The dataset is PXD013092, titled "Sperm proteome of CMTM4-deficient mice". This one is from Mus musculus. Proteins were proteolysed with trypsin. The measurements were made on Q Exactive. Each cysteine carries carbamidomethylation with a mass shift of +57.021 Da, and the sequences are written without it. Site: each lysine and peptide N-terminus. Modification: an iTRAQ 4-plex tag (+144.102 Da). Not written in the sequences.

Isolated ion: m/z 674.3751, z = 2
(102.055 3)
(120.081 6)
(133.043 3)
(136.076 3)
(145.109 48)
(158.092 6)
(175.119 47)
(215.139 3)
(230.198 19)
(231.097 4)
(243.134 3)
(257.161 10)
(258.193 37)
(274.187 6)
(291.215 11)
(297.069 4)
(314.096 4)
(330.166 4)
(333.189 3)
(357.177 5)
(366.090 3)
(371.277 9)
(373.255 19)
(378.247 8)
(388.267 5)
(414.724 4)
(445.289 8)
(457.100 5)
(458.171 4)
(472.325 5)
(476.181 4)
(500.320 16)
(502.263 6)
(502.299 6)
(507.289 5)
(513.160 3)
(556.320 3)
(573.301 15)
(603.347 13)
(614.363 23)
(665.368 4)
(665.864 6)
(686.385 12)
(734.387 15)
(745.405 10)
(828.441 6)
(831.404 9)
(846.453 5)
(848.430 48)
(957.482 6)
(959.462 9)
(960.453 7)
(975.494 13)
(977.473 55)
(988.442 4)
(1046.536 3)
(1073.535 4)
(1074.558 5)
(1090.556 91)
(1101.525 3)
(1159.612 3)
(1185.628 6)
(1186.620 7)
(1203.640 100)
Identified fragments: 175.12 = y1 +R, 274.19 = y2 +V, 373.26 = y3 +V, 502.30 = y4 +E, 603.35 = y5 +T, 734.39 = y6 +M, 848.43 = y7 +N, 977.47 = y8 +E, 1090.56 = y9 +L, 258.19 = b1 +L, 371.28 = b2 +L, 500.32 = b3 +E, 614.36 = b4 +N, 745.41 = b5 +M, 846.45 = b6 +T, 975.49 = b7 +E, 1074.56 = b8 +V, 158.09 = y1-17, 257.16 = y2-17, 831.40 = y7-17, 959.46 = y8-18, 960.45 = y8-17, 1073.54 = y9-17, 828.44 = b6-18, 957.48 = b7-18, 230.20 = a1, 472.33 = a3, 665.37 = precursor-18(2+), 665.86 = precursor-17(2+), 215.14 = LE-28 internal, 231.10 = TE internal, 243.13 = LE internal, 330.17 = TEV internal, 357.18 = LEN internal, 476.18 = ENMT internal, 102.06 = imm. E, 145.11 = whole tag
Leading candidate: LLENMTEVVR (99%)
Modified residues: only the fixed ones
Monoisotopic mass: 1346.7350 Da
Precursor mass error: +0.5 ppm
Bonds covered: 9 of 9
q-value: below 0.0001
Species: Mus musculus
Observed mass: 1346.736 Da
Order taken from the database: none